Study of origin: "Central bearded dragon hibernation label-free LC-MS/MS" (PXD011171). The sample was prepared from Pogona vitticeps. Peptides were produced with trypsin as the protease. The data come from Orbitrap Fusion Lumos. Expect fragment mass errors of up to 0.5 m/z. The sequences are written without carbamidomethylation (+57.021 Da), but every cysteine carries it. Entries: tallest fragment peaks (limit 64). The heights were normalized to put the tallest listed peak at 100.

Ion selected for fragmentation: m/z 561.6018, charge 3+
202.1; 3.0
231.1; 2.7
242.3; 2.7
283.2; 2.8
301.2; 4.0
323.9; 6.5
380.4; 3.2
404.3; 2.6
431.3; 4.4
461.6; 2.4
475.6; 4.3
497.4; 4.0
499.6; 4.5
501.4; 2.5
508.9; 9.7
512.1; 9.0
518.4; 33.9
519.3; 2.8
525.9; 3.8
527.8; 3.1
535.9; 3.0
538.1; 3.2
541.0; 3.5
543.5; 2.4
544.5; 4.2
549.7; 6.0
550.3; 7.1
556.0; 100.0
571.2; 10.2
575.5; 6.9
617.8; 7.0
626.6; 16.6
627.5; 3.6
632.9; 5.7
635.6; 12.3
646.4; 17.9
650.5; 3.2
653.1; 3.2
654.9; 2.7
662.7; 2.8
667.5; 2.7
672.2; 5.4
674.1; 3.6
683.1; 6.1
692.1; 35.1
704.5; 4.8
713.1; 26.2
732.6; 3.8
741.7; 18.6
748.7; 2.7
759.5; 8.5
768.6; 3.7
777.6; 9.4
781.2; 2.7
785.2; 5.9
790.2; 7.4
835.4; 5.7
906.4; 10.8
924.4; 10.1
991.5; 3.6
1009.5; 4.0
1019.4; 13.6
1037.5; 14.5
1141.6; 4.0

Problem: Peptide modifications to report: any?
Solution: No modifications to list.

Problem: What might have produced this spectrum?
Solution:
1. EECDRYALKSQQR (99%)

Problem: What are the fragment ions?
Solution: a2+ = 231.1; y6++ = 380.4; y3+ = 431.3; y8++ = 497.4; y4+ = 518.4; parent-H2O+++ = 556.0; y9++ = 575.5; b10++ = 626.6; y10++ = 632.9; y5+ = 646.4; y11++ = 713.1; y6+ = 759.5; y12++ = 777.6; b6-H2O+ = 835.4; b7-H2O+ = 906.4; b7+ = 924.4; b8-H2O+ = 1019.4; b8+ = 1037.5